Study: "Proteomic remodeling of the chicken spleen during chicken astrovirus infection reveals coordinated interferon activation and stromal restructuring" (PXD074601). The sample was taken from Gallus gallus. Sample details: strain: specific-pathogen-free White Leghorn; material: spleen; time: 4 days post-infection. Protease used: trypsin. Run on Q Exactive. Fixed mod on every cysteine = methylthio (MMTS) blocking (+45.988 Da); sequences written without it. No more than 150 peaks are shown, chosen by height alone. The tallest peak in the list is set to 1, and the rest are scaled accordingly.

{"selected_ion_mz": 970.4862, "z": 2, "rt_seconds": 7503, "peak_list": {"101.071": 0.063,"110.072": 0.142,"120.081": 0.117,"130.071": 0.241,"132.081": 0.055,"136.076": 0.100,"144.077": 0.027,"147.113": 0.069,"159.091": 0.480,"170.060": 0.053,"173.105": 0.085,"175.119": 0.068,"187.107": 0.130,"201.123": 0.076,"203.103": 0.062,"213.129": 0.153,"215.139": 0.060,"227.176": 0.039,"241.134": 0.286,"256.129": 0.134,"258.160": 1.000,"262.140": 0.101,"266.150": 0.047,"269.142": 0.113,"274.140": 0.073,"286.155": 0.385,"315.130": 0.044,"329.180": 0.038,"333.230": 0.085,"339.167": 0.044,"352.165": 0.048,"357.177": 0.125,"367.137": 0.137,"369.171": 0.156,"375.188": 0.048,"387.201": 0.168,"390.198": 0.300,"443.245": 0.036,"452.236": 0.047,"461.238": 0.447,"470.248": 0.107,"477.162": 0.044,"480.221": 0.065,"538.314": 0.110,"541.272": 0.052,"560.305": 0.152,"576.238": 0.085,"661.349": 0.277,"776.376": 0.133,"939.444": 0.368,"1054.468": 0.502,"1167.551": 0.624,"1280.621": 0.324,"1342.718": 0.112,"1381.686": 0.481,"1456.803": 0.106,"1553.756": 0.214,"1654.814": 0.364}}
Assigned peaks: 147.113 [y1 +K] | 262.140 [y2 +D] | 390.198 [y4 +GA] | 461.238 [y5 +A] | 560.305 [y6 +V] | 661.349 [y7 +T] | 776.376 [y8 +D] | 939.444 [y9 +Y] | 1054.468 [y10 +D] | 1167.551 [y11 +L] | 1280.621 [y12 +L] | 1381.686 [y13 +T] | 1553.756 [y15 +TA] | 1654.814 [y16 +T] | 286.155 [b2 +WV] | 387.201 [b3 +T] | 541.272 [b5-H2O] | 258.160 [a2] | 201.123 [internal-VT] | 203.103 [internal-TT] | 215.139 [internal-TL] | 227.176 [internal-LL] | 256.129 [internal-TTA-H2O] | 274.140 [internal-TTA] | 315.130 [internal-AGAD] | 329.180 [internal-TVAG] | 375.188 [internal-TTAT] | 136.076 [imm(Y)] | 159.091 [imm(W)]
Leading candidate: WVTTATLLDYDTVAGADK (99%)
Mods: none
Elemental formula: C87H134N20O30
Intensity explained: 71%
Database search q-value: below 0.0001
Order taken from the database: W1-V2, T4-A5, G15-A16